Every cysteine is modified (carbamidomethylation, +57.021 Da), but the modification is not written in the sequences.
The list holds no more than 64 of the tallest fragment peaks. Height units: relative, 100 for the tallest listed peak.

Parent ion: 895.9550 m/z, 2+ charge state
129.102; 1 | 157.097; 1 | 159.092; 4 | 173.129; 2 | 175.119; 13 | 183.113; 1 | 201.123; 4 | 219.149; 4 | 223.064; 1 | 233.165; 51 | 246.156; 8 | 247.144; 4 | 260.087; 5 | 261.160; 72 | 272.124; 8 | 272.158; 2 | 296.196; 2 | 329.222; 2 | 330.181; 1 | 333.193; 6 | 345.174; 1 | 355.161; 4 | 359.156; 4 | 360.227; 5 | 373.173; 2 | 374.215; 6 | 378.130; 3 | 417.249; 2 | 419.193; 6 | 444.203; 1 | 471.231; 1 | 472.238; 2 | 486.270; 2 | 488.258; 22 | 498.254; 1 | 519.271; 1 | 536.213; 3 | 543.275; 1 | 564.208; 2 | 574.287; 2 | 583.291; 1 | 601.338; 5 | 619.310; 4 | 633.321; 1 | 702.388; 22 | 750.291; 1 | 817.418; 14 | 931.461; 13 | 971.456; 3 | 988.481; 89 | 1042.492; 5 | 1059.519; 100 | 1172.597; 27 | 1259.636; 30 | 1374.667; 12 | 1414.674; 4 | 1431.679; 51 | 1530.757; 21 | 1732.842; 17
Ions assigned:
- y1+ +R, 175.119
- y2+ +A, 246.156
- y3+ +Q, 374.215
- y4+ +N, 488.258
- y5+ +I, 601.338
- y6+ +T, 702.388
- y7+ +D, 817.418
- y8+ +N, 931.461
- y9+ +G, 988.481
- y10+ +A, 1059.519
- y11+ +L, 1172.597
- y12+ +S, 1259.636
- y13+ +D, 1374.667
- y14+ +G, 1431.679
- y15+ +V, 1530.757
- b2+ +LF, 261.160
- b3+ +V, 360.227
- b4+ +G, 417.249
- b6+ +DS, 619.310
- y4-NH3+, 471.231
- y9-NH3+, 971.456
- y10-NH3+, 1042.492
- a2+, 233.165
- int VG-CO, 129.102
- int VG, 157.097
- int SL-CO, 173.129
- int SL-H2O, 183.113
- int SL, 201.123
- int FV-CO, 219.149
- int FV, 247.144
- int GDS, 260.087
- int VGD, 272.124
- int SLA, 272.158
- int VGDS, 359.156
- int GDSL, 373.173
- int FVGD, 419.193
Likeliest peptide: LFVGDSLAGNDTINQAR - very high, 99%
Monoisotopic mass: 1789.8959 Da | Mass error: -0.2 ppm | Explained intensity: 91% | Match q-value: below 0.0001 | Protein match: Signal recognition particle receptor FtsY (ftsY, A0A060HW94) | Position in protein: 224-240 | Measured neutral mass: 1789.895 Da | Order not shown by the fragments: L1-F2

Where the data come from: The sample is from Nitrososphaera viennensis EN76. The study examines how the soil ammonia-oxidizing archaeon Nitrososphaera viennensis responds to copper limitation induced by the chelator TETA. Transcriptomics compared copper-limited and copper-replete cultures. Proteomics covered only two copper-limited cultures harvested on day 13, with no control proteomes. The sample: strain: EN76; material: cells; treatment: copper limitation (TETA chelator); time: 13 days; extract: TRIzol protein extract. The digestion used trypsin. Mass spectrometer used: Q Exactive Plus. Note that fragments of known charge are reported as if singly charged.